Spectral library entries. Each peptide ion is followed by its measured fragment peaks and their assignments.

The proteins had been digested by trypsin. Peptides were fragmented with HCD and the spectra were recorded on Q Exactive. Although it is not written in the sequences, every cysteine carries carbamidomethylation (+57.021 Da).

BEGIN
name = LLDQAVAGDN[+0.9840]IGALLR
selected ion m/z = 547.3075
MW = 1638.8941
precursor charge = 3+
Peak m/z	int	assignment
120.081	0.10
129.066	0.03	AG internal
129.102	0.04
130.086	0.03
136.075	0.05
147.112	0.05
157.133	0.03
171.112	0.04	AV internal
173.128	0.17
175.119	0.16	y_1
185.165	0.04
199.180	0.10	a_2
201.123	0.08
227.175	0.06	b_2
233.164	0.03
242.149	0.08	AVA internal
244.092	0.12	DQ internal
271.176	0.06	y_2-NH3
288.082	0.05	GDN[+0.9840] internal
288.202	0.06	y_2
299.171	0.03	QAV internal
315.129	0.10	DQA internal
342.201	0.04	b_3
357.176	0.04	LDQ internal
359.119	0.07	AGDN[+0.9840] internal
401.286	0.09	y_3
414.197	0.04	DQAV internal
428.213	0.06	LDQA internal
470.260	0.03	b_4
472.323	0.11	y_4
527.281	0.05
529.345	1.00	y_5
541.297	0.11	b_5
640.365	0.07	b_6
642.428	0.10	y_6
711.401	0.03	b_7
757.455	0.05	y_7
929.505	0.05	y_9
998.478	0.03	b_10
1000.544	0.04	y_10
END
Reliability: very high

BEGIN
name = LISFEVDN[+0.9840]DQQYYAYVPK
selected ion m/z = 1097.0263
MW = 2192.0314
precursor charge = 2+
Peak m/z	int	assignment
199.181	0.43	a_2
201.123	0.09	IS internal
207.113	0.42	SF-CO internal
217.082	0.07
226.155	0.16	y_2-H2O
227.175	0.31	b_2
229.118	0.06	EV internal
235.108	0.44	SF internal
244.166	1.00	y_2
249.123	0.06	FE-CO internal
277.118	0.17	FE internal
296.197	0.19	b_3-H2O
314.207	0.16	b_3
330.182	0.06
343.234	0.21	y_3
346.140	0.06	SFE-H2O internal
364.150	0.41	SFE internal
398.171	0.07	YYA internal
443.266	0.06	b_4-H2O
445.208	0.06
463.219	0.11	SFEV internal
477.235	0.14	ISFE internal
506.298	0.09	y_4
576.303	0.07
577.337	0.13	y_5
590.319	0.06	b_5
740.397	0.10	y_6
903.461	0.08	y_7
1162.432	0.05
1261.499	0.07
1274.608	0.05	y_10
1323.591	0.06
1324.594	0.07
1389.632	0.12	y_11
1504.660	0.20	y_12
1505.660	0.21	y_12 isotope
1603.729	0.11	y_13
1604.729	0.13	y_13 isotope
1646.816	0.07
1647.815	0.11
END
Reliability: high
Could also be: LISFEVDNDQQ[+0.9840]YYAYVPK (very low); LISFEVDNDQ[+0.9840]QYYAYVPK (very low)